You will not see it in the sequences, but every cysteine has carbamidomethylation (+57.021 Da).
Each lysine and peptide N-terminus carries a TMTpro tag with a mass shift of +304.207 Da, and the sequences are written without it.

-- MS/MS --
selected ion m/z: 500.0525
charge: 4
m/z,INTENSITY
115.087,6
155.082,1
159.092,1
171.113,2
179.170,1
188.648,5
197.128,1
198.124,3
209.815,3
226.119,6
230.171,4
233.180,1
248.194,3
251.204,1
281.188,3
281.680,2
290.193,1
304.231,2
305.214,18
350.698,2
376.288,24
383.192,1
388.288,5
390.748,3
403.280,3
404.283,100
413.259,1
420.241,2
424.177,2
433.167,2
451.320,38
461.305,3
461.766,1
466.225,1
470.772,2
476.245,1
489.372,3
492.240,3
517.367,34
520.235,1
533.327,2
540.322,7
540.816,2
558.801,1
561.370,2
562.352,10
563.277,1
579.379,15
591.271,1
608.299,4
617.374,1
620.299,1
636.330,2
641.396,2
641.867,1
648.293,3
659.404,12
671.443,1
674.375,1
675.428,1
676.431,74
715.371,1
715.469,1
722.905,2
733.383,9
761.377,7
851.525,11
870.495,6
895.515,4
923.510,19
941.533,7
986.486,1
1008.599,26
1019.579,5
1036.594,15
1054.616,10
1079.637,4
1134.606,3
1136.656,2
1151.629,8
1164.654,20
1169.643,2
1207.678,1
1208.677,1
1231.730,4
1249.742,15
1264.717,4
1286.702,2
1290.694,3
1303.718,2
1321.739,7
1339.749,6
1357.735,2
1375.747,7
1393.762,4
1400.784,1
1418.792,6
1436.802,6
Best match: no reliable match
Neutral mass: 1996.181 Da

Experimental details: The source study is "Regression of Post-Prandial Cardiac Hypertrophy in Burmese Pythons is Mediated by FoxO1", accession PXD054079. Material from Python bivittatus was analysed. Sample conditions: material: heart ventricle tissue; mixed: pooled feeding timepoints (TMT multiplex). Protease: trypsin. The instrument in this experiment was Q Exactive HF-X. Fragments with a clear isotope pattern were recalculated as singly charged ions.